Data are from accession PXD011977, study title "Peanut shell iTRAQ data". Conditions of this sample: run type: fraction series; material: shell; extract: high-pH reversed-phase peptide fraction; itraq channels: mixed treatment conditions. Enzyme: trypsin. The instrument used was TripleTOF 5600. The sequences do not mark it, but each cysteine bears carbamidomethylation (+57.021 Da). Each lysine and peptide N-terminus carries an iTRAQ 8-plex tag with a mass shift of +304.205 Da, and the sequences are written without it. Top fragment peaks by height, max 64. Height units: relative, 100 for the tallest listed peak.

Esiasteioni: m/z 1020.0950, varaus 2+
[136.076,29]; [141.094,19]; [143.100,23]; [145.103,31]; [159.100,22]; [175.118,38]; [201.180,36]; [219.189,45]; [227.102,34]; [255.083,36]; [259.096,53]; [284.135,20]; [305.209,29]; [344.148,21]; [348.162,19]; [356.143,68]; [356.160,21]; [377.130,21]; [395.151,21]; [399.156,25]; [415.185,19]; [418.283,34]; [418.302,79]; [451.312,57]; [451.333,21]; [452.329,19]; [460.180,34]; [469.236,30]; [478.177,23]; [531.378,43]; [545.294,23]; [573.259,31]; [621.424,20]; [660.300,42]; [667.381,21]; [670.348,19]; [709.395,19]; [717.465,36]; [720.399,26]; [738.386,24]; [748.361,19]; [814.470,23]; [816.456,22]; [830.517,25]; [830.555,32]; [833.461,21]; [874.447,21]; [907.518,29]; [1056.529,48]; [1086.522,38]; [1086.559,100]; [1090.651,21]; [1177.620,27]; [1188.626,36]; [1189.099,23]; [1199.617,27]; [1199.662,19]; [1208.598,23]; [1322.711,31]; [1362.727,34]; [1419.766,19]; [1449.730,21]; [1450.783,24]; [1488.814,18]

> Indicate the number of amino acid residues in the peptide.
12 amino acid residues.

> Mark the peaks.
451.312 = y1; 621.424 = y3; 1322.711 = y9; 418.302 = b1; 531.378 = b2; 717.465 = b3; 830.555 = b4

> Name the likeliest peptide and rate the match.
LLWLMENVDAVK
Probability correct: 98%

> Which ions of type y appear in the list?
y1, y3 and y9.

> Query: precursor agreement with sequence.
m/z calculated: 1020.0946. Resulting error: +0.4 ppm.

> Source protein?
glycerol kinase (Ahy_B09g095669, A0A444XFP2), residues 149 to 160; the same sequence is also encoded elsewhere (other genes: 1).